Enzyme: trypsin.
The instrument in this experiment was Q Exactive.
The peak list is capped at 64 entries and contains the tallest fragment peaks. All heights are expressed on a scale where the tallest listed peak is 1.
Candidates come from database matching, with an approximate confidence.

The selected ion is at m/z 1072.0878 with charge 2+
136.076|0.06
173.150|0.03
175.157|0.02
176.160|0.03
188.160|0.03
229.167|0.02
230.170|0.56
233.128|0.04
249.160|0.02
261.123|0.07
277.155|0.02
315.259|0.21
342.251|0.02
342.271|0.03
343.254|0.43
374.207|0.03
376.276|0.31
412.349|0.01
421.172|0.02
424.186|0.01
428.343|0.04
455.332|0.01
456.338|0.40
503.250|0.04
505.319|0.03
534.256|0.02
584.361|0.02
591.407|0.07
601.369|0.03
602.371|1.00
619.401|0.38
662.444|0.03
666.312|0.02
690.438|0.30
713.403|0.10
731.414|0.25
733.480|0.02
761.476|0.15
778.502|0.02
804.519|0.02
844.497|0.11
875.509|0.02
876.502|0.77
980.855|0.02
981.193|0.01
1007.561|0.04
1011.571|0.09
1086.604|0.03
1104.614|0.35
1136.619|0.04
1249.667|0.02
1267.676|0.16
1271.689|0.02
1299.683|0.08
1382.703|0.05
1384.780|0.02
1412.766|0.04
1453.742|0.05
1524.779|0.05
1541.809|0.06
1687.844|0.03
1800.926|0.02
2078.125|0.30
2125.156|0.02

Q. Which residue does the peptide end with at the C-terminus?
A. K, lysine.

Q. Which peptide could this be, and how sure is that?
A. {"(tmt)-ILYAADYPYIEPEK(tmt)": "99%"}

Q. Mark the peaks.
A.
602.37: y3+
876.50: b6+
230.17: whole tag
343.25: b1+
456.34: b2+
619.40: b3+
1104.61: y7+
376.28: y1+
690.44: b4+
731.41: y4+
315.26: a1+
1267.68: y8+
761.48: b5+
844.50: y5+
713.40: y4-H2O+
1299.68: b9+
261.12: internal-YP
591.41: a3+
136.08: immonium Y
1541.81: b11+
1453.74: y10+
1524.78: y11+
1382.70: y9+
1007.56: y6+
428.34: a2+
503.25: internal-PYIE
1412.77: b10+
233.13: internal-YP-CO
1136.62: b8+
662.44: a4+
1687.84: y12+
374.21: internal-PYI
505.32: y2+
1086.60: y7-H2O+
1271.69: a9+
1800.93: y13+
584.36: y3-H2O+
421.17: internal-YAAD
1384.78: a10+
733.48: a5+
249.16: internal-LY-CO
277.16: internal-LY
1249.67: y8-H2O+
424.19: internal-YPY